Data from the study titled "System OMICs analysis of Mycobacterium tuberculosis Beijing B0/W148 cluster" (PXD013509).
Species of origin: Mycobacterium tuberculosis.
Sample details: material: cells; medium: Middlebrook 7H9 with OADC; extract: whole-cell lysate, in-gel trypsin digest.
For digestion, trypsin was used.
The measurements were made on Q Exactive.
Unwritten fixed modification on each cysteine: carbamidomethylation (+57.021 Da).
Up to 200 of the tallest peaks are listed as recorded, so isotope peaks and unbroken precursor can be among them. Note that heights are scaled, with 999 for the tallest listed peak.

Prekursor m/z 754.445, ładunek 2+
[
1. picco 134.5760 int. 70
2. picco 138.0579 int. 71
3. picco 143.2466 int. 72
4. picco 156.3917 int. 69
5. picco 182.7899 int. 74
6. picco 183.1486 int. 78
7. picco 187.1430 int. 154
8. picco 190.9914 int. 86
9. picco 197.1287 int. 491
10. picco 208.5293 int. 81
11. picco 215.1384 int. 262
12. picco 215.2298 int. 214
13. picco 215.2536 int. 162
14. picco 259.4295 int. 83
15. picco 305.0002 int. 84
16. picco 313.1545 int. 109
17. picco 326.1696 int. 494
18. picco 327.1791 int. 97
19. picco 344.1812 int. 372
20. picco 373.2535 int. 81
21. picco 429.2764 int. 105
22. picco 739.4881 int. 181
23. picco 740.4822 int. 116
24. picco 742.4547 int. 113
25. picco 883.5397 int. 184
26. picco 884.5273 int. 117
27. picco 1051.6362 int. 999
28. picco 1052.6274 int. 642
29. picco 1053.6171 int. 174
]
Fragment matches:
373.2535	y3
739.4881	y7
883.5397	y9
1051.6362	y11
215.1384	b2
344.1812	b3
197.1287	b2-H2O
326.1696	b3-H2O
187.1430	a2
Proposed sequence: LTELPAGSPVAVVVR
Est. probability: 90%
Modified residues: none; Elemental formula: C68H118N18O20; Share of listed intensity explained: 55%; Source protein: Iron-dependent repressor IdeR (ideR, P9WMH1); Protein's organism: Mycobacterium tuberculosis; Neutral mass: 1506.875 Da; Order taken from the database: L1-T2, P5-A6, G7-S8, P9-V12, V13-R15